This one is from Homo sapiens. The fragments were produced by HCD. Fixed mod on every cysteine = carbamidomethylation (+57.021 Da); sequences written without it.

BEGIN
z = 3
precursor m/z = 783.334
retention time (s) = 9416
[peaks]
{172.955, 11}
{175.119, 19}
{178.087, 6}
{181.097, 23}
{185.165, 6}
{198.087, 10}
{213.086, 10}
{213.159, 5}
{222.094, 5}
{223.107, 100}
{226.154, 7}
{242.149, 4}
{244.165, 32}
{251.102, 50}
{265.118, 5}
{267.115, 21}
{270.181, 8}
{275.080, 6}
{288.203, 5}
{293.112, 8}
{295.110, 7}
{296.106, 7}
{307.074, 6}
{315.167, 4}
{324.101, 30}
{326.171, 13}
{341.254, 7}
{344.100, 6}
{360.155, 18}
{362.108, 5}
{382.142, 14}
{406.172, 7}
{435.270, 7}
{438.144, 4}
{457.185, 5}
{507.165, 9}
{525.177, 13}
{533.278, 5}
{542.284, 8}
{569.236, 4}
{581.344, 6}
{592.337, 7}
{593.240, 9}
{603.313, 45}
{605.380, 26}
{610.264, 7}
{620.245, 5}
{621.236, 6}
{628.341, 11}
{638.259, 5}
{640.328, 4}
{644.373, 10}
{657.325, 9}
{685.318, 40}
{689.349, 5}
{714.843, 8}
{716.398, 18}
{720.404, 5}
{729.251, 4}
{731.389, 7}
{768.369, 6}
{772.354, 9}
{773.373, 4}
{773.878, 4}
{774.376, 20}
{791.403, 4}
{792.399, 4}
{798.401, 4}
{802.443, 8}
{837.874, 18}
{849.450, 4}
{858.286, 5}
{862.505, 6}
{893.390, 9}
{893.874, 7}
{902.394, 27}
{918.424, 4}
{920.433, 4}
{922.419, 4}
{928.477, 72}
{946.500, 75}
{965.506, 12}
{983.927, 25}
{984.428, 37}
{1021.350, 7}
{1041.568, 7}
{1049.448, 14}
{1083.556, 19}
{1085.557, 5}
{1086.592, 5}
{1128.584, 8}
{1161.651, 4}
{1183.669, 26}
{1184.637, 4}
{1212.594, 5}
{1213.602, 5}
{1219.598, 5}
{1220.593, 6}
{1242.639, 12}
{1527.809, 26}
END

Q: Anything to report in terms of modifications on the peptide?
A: The answer is no.

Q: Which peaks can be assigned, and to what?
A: y1 = 175.119, y2 = 288.203, y3 = 435.270, y5 = 605.380, y6 = 720.404, y7 = 849.450, y8 = 946.500, y9 = 1083.556, y9 2+ = 542.284, y10 = 1212.594, y11 2+ = 657.325, y12 2+ = 714.843, y13 2+ = 772.354, y14 2+ = 837.874, y15 2+ = 902.394, y16 2+ = 983.927, y17 2+ = 1049.448, b2 = 251.102, b3 = 382.142, y9-H2O 2+ = 533.278, y15-H2O 2+ = 893.390, y15-NH3 2+ = 893.874, a2 = 223.107, internal YE-CO = 265.118, internal YM-CO = 267.115, internal YE = 293.112, internal YM = 295.110, y16 2+ isotope = 984.428, y10 isotope = 1213.602

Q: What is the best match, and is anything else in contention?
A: SYMYEMDDTEHPEDGIFIR (high)

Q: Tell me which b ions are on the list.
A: b2 and b3.

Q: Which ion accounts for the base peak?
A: The peak at m/z 223.107 is a2: the first 2 residues (SY), charge 1+, minus CO.

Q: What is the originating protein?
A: Mitotic checkpoint protein BUB3 (BUB3, O43684), residues 296 to 314.